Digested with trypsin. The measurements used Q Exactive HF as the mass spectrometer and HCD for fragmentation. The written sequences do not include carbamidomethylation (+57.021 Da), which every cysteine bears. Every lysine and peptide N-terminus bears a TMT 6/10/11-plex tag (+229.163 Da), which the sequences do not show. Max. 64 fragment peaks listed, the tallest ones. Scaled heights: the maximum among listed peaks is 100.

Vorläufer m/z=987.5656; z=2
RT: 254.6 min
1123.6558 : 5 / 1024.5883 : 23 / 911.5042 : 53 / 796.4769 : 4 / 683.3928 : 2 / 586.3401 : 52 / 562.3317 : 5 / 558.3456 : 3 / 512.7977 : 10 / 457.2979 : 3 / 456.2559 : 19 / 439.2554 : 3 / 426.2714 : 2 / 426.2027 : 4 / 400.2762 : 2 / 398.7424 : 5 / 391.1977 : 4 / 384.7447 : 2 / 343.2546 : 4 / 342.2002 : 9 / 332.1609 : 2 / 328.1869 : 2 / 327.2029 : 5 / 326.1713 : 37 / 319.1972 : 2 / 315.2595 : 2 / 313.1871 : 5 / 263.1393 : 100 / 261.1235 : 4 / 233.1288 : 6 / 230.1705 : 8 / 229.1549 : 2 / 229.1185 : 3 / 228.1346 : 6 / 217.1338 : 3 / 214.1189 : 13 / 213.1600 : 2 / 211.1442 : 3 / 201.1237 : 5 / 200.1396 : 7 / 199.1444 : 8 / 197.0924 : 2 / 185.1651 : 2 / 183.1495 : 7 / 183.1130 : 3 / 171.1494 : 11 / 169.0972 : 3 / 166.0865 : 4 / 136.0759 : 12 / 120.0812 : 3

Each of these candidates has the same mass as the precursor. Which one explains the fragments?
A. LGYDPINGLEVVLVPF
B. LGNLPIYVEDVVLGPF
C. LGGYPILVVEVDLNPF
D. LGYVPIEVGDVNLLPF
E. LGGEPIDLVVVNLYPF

E fits best. b and y ions matched to peaks: 4 for A, 4 for B, 5 for C, 4 for D and 12 for E.

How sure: 99%
Explained peaks:
120.0812	Imm-F
136.0759	Imm-Y
166.0865	y1
171.1494	int(VV-CO)
183.1495	int(PI-CO)
185.1651	int(LV-CO)
199.1444	int(VV)
200.1396	int(NL-CO)
201.1237	int(ID-CO)
211.1442	int(PI)
213.1600	int(LV)
214.1189	int(VN)
228.1346	int(NL)
229.1185	int(ID)
230.1705	tag ion
233.1288	int(YP-CO)
261.1235	int(YP)
263.1393	y2
313.1871	int(VVN)
315.2595	a1
326.1713	int(PID)
327.2029	int(VNL)
328.1869	int(DLV)
342.2002	int(IDL)
343.2546	b1
391.1977	int(NLY)
400.2762	b2
426.2027	y3
426.2714	int(VVNL)
439.2554	int(PIDL)
457.2979	b3
558.3456	a4
586.3401	b4
683.3928	b5
796.4769	b6
911.5042	b7
1024.5883	b8
1123.6558	b9